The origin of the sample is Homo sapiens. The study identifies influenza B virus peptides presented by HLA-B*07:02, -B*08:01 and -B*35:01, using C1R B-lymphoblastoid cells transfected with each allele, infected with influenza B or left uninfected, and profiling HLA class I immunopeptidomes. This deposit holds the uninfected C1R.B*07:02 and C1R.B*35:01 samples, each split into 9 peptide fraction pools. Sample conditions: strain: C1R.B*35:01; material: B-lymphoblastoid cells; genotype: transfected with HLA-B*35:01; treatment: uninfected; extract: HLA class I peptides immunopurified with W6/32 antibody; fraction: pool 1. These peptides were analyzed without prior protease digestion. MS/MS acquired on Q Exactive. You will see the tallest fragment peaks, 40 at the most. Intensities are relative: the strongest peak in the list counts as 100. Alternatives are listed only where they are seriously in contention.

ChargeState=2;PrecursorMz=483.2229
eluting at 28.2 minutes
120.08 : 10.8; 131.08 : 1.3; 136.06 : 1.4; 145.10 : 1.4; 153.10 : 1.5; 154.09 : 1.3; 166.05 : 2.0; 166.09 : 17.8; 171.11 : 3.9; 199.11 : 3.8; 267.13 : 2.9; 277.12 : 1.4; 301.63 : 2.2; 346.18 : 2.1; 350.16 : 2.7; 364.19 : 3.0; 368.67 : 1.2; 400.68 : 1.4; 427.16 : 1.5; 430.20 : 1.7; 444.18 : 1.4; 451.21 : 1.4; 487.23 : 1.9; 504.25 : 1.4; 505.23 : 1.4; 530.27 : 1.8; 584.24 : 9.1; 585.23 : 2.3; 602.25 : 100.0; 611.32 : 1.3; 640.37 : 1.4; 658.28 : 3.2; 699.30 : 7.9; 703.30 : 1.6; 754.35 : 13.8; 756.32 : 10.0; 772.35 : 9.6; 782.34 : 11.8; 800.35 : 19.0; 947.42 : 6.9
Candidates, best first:
#1 SARDGDPTF 99%
Mods: none
Mass error: +6.4 ppm
Bonds covered: 5 of 8
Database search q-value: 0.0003
Protein match: Bridge-like lipid transfer protein family member 2 (BLTP2, Q14667)
Observed mass: 964.431 Da
Annotated peaks: 166.09 is y1 +F | 267.13 is y2 +T | 364.19 is y3 +P | 430.20 is b4 | 487.23 is b5 +G | 602.25 is b6 +D | 301.63 is b6++ | 699.30 is b7 +P | 350.16 is b7++ | 800.35 is b8 +T | 400.68 is b8++ | 346.18 is y3-H2O | 584.24 is b6-H2O | 585.23 is b6-NH3 | 782.34 is b8-H2O | 131.08 is a2 | 772.35 is a8 | 171.11 is internal PT-CO | 199.11 is internal PT | 444.18 is internal RDGD